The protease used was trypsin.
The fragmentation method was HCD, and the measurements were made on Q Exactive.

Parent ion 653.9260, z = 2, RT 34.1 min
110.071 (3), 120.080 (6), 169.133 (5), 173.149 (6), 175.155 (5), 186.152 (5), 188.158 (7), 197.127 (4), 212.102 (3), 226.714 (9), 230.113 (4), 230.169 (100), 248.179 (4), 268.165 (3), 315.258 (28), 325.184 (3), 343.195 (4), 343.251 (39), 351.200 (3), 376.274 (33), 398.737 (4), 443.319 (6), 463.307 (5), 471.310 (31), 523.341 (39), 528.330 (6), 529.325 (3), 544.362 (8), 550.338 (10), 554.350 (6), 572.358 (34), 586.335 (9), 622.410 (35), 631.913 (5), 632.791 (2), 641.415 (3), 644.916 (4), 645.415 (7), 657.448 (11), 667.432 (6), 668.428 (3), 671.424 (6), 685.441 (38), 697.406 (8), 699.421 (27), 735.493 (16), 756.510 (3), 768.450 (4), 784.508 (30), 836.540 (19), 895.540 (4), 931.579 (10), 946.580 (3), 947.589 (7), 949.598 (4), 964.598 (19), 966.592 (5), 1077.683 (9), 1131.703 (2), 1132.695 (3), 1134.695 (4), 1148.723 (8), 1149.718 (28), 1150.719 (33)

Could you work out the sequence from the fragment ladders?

In neutral form, the 2+ precursor at m/z 653.9260 has a mass of 1305.837 Da.

y ions read from the C-terminal end; the starting point is water plus a proton (19.018):
y1 376.274: +357.256 = K(+229.16)
y2 523.341: +147.067 = F
y3 622.410: +99.069 = V
y4 735.493: +113.083 = L/I
y5 836.540: +101.047 = T
y6 964.598: +128.058 = Q
Interval from the last y ion to the full peptide (MH+): 342.25 = L/I with the terminal +229.16

b ladder from the N-terminus, baseline proton = 1.007:
b1 343.251: +342.244 = L/I with the terminal +229.16
b2 471.310: +128.059 = Q
b3 572.358: +101.048 = T
b4 685.441: +113.083 = L/I
b5 784.508: +99.067 = V
b6 931.579: +147.071 = F
Between the last b ion and the whole peptide (MH+ - H2O): 357.26 = K(+229.16)

The peptide matched here is (+229.16)-LQTIVFK(+229.16); its mass is calculated as 1305.843 Da. The masses do not tell L from I, so that choice is not read from the ladders.

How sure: confident
What each peak is:
- 230.169: whole tag
- 523.341: y2
- 343.251: b1
- 685.441: b4
- 622.410: y3
- 572.358: b3
- 376.274: y1
- 471.310: b2
- 784.508: b5
- 315.258: a1
- 836.540: y5
- 964.598: y6
- 735.493: y4
- 657.448: a4
- 931.579: b6
- 544.362: a3
- 645.415: prec-NH3++
- 667.432: b4-H2O
- 443.319: a2
- 554.350: b3-H2O
- 120.080: F immonium
- 230.113: internal-QT
- 644.916: prec-H2O++
- 343.195: internal-QTI
- 212.102: internal-QT-H2O
- 668.428: b4-H2O 13C
- 325.184: internal-QTI-H2O
- 756.510: a5
- 946.580: y6-H2O